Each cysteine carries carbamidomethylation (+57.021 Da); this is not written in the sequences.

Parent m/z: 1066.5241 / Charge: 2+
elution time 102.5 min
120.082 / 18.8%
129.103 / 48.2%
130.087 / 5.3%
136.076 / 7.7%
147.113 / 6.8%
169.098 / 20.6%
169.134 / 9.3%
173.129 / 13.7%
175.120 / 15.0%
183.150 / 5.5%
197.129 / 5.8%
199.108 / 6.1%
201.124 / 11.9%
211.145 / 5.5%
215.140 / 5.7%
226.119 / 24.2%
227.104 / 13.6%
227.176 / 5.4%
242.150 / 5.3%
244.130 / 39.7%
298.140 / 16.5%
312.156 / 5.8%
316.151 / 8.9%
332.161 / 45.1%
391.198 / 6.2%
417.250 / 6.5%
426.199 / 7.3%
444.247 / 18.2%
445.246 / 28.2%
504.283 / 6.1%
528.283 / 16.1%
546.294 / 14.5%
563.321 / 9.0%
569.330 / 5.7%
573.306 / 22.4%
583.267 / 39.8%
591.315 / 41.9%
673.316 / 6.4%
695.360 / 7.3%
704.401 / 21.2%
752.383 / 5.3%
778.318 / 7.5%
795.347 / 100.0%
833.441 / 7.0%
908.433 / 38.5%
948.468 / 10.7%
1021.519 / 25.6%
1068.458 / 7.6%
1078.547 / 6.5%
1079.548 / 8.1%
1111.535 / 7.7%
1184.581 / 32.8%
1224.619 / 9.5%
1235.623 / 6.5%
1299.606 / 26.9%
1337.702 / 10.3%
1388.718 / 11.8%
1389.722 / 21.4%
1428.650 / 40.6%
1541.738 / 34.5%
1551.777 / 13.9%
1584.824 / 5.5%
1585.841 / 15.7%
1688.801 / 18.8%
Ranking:
1. SLDKFIEDYLLPDTCFR (near certain)
Precursor mass error: +1.9 ppm; Backbone bonds with an ion: 12 of 16; From protein: 2'-5'-oligoadenylate synthase 1 (OAS1, P00973); Protein positions: 11-27; Protein's organism: Homo sapiens; Neutral mass: 2131.034 Da; Order taken from the database: S1-L2, P12-D13, T14-F16
Fragment matches: 120.08 [F immonium]; 136.08 [Y immonium]; 173.13 [a2]; 175.12 [y1]; 183.15 [internal-LP-CO]; 201.12 [b2]; 211.15 [internal-LP]; 227.18 [internal-LL]; 244.13 [internal-DK]; 298.14 [b3-H2O]; 316.15 [b3]; 391.20 [internal-DKF]; 444.25 [b4]; 504.28 [internal-LDKF]; 563.32 [a5]; 573.31 [b5-H2O]; 583.27 [y4]; 591.32 [b5]; 704.40 [b6]; 778.32 [y6-NH3]; 795.35 [y6]; 833.44 [b7]; 908.43 [y7]; 948.47 [b8]; 1021.52 [y8]; 1111.54 [b9]; 1184.58 [y9]; 1224.62 [b10]; 1299.61 [y10]; 1337.70 [b11]; 1428.65 [y11]; 1541.74 [y12]; 1688.80 [y13]

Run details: The sample was sourced from Homo sapiens. Sample conditions: material: bladder tissue; method: LC-MS/MS, Q Exactive HF. The digest was prepared with trypsin. How were the ions fragmented? By HCD.